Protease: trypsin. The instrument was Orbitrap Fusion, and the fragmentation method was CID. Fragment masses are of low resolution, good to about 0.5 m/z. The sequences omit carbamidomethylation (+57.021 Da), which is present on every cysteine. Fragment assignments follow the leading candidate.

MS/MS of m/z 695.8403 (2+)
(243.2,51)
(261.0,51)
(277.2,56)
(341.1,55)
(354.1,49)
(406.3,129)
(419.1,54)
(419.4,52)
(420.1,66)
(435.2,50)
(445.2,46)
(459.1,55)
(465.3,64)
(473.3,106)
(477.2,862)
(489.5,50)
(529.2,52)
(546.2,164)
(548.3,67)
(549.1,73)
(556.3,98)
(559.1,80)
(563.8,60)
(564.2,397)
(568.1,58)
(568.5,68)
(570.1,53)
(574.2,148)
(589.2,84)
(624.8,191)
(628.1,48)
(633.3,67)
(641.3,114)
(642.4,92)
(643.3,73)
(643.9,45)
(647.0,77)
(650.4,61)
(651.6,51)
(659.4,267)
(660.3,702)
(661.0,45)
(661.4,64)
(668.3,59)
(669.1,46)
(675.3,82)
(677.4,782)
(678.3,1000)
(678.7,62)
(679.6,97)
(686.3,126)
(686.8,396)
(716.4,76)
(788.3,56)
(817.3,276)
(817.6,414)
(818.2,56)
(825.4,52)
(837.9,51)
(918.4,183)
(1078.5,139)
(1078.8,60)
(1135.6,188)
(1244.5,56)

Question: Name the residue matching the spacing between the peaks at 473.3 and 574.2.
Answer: That is a gap of 100.9, so it matches threonine (T) (residue mass 101.0).

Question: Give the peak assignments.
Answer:
243.2 y2-NH3
445.2 a5
473.3 b5
548.3 y4
556.3 b6-H2O
568.5 y10++
574.2 b6
624.8 y11++
660.3 y12++
686.8 p-H2O++
817.6 y7
825.4 b9-H2O
918.4 y8
1078.5 y9
1135.6 y10
1244.5 b12

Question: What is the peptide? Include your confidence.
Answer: AAIGCTPATCQIK - 99%

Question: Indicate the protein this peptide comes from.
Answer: Leishmanolysin-like peptidase (AB1Y20_003895, A0AB34J7K5), residues 780 to 792.

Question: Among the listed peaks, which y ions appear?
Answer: y4, y7, y8, y9, y10, y11 and y12.

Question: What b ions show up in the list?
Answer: b5, b6 and b12.

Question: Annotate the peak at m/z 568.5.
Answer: The ion at m/z 568.5 is y10++, corresponding to the last 10 residues (GCTPATCQIK), charge 2+.